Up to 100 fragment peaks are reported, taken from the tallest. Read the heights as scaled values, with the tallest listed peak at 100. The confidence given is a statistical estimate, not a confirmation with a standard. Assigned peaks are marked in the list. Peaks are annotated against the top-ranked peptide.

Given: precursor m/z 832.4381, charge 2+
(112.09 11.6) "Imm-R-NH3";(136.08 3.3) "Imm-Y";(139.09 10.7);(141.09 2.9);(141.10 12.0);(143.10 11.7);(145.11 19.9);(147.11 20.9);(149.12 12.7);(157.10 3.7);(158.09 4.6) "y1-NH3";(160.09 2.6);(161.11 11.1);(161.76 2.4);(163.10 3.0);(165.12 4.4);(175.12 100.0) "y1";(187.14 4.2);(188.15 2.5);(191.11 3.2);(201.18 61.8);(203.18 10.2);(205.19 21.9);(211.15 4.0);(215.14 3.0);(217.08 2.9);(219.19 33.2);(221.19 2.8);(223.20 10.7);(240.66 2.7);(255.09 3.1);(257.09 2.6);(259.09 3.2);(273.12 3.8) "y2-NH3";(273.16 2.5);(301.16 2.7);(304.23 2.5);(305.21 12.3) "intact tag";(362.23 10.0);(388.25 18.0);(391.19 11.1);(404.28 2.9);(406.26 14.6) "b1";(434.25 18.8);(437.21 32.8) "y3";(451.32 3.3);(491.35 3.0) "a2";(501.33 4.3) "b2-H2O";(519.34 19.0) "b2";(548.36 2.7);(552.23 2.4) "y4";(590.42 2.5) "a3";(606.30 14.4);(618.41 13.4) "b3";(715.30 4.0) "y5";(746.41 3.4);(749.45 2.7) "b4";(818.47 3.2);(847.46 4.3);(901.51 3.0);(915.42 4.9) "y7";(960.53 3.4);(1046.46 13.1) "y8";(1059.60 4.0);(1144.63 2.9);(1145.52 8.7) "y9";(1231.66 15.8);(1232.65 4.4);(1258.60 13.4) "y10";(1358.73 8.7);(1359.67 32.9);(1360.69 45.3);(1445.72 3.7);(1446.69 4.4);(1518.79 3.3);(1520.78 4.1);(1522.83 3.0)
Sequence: [+304.2054]-TLVMTVYDFDR
Certainty: 99%
Modifications: an iTRAQ 8-plex tag on the N-terminus
Elemental formula: C68[13C]7H118N17[15N]O22S
Monoisotopic mass: 1662.8594 Da
Error: +1.4 ppm
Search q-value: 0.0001
Residues whose order the peaks leave open: T5-V6, F9-D10

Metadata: Source species: Acanthochromis polyacanthus. Conditions of this sample: material: whole brain; time: juvenile, 5 weeks old; extract: protein, tryptic peptides, SCX fractionated; mixed channels: control and elevated CO2 (short-term, long-term, inter-generational) for sensitive and tolerant parental phenotypes. The digesting enzyme was trypsin. Spectra from Q Exactive HF.